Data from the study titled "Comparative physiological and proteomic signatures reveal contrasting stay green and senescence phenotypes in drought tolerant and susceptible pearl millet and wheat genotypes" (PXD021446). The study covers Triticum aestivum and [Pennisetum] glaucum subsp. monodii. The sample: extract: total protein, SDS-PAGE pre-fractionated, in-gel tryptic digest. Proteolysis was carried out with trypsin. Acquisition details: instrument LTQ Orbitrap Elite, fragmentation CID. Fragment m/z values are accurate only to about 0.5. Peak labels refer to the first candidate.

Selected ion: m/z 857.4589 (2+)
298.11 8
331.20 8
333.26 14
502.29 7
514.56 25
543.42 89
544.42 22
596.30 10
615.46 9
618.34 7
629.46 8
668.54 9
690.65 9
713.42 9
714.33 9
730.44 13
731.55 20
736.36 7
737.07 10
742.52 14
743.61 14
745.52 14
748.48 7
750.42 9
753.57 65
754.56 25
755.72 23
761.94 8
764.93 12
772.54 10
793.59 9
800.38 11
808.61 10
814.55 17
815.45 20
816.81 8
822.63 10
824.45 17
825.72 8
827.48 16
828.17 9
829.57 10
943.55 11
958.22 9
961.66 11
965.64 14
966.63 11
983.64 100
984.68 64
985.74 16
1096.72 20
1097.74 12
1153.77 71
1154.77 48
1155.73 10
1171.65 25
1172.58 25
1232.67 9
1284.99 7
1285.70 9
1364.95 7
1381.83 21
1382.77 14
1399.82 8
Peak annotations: 298.11 (b3-17), 333.26 (y3), 543.42 (y5), 544.42 (y5 iso1), 618.34 (b6), 713.42 (b7-18), 731.55 (b7), 753.57 (y7), 754.56 (y7 iso1), 943.55 (b9-18), 965.64 (y9-18), 983.64 (y9), 984.68 (y9 iso1), 1096.72 (y10), 1097.74 (y10 iso1), 1153.77 (y11), 1154.77 (y11 iso1), 1171.65 (b11), 1284.99 (y12), 1364.95 (b13-17), 1381.83 (b13 or y13-18), 1399.82 (y13)
Rank 1: VSQDMGIETPIPISVK
Confidence in the match: secure, 98%
Molecular formula: C75H128N18O25S
Theoretical neutral mass: 1712.9019 Da
Error: +0.8 ppm
Explained intensity: 57%
Bond coverage: 8 of 15
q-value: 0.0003
Precursor neutral mass: 1712.903 Da
Order not shown by the fragments: V1-Q3, E8-T9, P10-I11, P12-I13, S14-K16